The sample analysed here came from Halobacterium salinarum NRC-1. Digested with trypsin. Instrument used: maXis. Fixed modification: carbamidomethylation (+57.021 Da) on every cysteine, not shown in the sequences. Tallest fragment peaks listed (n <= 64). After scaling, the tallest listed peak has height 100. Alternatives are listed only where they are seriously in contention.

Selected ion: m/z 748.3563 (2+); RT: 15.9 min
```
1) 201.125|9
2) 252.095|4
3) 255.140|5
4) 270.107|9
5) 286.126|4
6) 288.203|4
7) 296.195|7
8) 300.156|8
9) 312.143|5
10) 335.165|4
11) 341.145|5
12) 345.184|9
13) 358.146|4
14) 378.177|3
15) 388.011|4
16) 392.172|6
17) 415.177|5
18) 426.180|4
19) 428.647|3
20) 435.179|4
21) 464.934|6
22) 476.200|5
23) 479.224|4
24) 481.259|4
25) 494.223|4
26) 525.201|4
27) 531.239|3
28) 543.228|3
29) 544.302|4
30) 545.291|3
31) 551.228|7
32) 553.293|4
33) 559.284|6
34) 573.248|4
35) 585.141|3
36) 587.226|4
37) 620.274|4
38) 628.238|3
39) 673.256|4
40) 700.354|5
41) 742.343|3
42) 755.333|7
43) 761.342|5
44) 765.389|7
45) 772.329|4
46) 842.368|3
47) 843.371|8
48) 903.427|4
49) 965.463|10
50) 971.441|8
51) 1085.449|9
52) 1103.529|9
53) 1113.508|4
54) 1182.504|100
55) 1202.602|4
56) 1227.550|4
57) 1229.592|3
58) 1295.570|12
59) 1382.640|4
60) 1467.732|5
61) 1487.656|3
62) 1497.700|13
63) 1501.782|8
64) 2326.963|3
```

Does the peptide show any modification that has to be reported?
No modification to report.

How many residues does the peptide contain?
Number of residues: 15.

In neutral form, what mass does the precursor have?
1494.698 Da, where the mass equals 2 times (m/z − 1.00728).

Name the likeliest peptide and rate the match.
ISIPDGASGFGTMDK
Est. probability: 99%

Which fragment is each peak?
b2 at 201.125; int(PDG) at 270.107; b3-H2O at 296.195; int(PDGA) at 341.145; y7^2 at 378.177; y4 at 494.223; y11^2 at 543.228; y7 at 755.333; y8 at 842.368; y11 at 1085.449; b12 at 1103.529; y12 at 1182.504; y13 at 1295.570; y14 at 1382.640

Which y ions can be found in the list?
y4, y7, y8, y11, y12, y13 and y14.

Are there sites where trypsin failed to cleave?
Missed cleavages: none.